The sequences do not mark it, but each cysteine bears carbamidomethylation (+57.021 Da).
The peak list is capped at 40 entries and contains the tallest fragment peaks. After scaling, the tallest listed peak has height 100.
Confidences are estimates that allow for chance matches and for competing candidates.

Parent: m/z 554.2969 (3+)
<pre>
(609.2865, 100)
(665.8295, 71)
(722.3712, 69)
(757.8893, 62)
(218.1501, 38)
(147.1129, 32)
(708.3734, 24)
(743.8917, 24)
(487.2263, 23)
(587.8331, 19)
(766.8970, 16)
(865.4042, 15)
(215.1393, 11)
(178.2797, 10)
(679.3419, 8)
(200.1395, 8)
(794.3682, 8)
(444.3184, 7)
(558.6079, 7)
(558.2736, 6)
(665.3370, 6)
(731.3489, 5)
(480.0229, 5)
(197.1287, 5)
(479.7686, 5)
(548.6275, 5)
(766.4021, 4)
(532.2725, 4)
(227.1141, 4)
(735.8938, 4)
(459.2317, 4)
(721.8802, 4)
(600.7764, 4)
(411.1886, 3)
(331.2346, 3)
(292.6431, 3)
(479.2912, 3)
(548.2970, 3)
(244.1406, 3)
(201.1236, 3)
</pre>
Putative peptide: SRNEPFQRSDIIAK
P(correct): 99%
Mods: none; Theoretical neutral mass: 1659.8693 Da; Precursor mass error: -0.2 ppm; Cleavages seen: 8 of 13; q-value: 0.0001; Taxon: Homo sapiens; Stretches of unproven order: S1-R2, N3-E4, Q7-D10
Peak identities: y1 = 147.1129 | y2 = 218.1501 | y3 = 331.2346 | y4 = 444.3184 | y10^2 = 587.8331 | b2 = 244.1406 | b4 = 487.2263 | b5^2 = 292.6431 | b6 = 731.3489 | b10^2 = 609.2865 | b11^2 = 665.8295 | b12^2 = 722.3712 | b13^2 = 757.8893 | y2-H2O = 200.1395 | y2-NH3 = 201.1236 | b2-NH3 = 227.1141 | b10-NH3^2 = 600.7764 | a4 = 459.2317 | prec-H2O^3 = 548.2970 | prec-NH3^3 = 548.6275

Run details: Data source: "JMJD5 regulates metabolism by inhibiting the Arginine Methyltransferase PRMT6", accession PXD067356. Organisms in this study: Homo sapiens and Mus musculus. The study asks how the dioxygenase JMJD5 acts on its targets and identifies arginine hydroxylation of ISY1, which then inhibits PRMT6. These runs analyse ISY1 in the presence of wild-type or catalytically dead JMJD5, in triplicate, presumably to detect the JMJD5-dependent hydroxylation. Recorded for this sample: genotype: JMJD5 wild type. Digestion of the proteins employed trypsin. Tandem mass spectra were obtained on Orbitrap Fusion Lumos by means of HCD fragmentation.